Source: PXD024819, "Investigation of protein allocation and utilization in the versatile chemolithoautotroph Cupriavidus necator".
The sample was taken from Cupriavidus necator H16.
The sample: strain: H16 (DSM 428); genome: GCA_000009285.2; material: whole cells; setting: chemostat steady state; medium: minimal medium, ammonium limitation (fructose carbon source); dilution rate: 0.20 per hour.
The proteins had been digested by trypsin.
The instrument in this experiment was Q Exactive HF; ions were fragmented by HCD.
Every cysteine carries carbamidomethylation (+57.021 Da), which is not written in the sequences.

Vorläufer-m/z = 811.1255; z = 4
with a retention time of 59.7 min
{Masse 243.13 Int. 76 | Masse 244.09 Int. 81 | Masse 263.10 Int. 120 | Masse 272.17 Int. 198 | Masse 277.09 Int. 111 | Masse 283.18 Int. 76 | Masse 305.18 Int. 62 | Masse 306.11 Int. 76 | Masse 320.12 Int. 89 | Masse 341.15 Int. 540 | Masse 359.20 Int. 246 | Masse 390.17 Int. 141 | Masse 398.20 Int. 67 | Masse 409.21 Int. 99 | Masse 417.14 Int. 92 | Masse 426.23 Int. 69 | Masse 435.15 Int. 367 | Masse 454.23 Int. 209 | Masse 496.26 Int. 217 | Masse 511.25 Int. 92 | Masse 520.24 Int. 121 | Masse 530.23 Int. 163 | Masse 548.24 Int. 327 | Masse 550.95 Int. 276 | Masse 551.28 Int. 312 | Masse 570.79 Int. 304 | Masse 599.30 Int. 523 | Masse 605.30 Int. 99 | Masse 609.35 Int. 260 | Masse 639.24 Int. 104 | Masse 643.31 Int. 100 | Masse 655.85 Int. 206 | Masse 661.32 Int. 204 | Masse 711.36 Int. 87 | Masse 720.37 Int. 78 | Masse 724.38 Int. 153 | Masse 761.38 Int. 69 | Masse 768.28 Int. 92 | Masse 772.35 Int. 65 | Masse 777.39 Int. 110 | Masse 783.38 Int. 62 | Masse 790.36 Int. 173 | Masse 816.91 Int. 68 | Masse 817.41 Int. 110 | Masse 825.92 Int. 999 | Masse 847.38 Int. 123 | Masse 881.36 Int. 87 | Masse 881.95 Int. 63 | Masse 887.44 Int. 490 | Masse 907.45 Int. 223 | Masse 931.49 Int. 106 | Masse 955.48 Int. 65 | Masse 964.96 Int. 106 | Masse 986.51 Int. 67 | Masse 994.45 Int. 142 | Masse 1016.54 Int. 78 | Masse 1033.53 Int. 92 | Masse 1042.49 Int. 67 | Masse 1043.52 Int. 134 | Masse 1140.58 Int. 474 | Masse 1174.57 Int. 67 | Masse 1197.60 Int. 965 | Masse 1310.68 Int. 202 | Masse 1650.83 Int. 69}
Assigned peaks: 243.13 [internal-EL]; 244.09 [internal-NE]; 263.10 [internal-DF]; 272.17 [y_2]; 277.09 [internal-M(+15.99)E]; 305.18 [y_5++]; 306.11 [b_3]; 320.12 [internal-FGD]; 341.15 [internal-PNE]; 359.20 [y_3]; 390.17 [internal-M(+15.99)EL]; 417.14 [b_4-H2O]; 435.15 [b_4]; 454.23 [internal-PNEI]; 496.26 [y_4]; 511.25 [internal-PNEIG]; 520.24 [a_5]; 530.23 [b_5-H2O]; 548.24 [b_5]; 550.95 [y_15+++]; 551.28 [y_15+++ iso1]; 570.79 [y_10++]; 599.30 [y_11++]; 605.30 [y_16+++]; 609.35 [y_5]; 643.31 [b_6-H2O]; 655.85 [y_12++]; 661.32 [b_6]; 711.36 [y_13-H2O++]; 720.37 [y_13++]; 724.38 [y_6]; 772.35 [b_7-H2O]; 777.39 [y_14++]; 790.36 [b_7]; 816.91 [y_15-H2O++]; 817.41 [y_15-NH3++]; 825.92 [y_15++]; 847.38 [b_8]; 887.44 [y_7]; 907.45 [y_16++]; 964.96 [y_17++]; 986.51 [y_8]; 994.45 [b_9]; 1043.52 [y_9]; 1140.58 [y_10]; 1197.60 [y_11]; 1310.68 [y_12]; 1650.83 [y_15]
Call: SAM(+15.99)ELLEGFGDFDYPNEIGPGVYDIHSPR (firm)
Precursor error: +0.6 ppm
Cleavages seen: 23 of 28
Taxon: Cupriavidus necator
Neutral mass: 3240.473 Da
Order taken from the database: S1-M3, G10-F12, P28-R29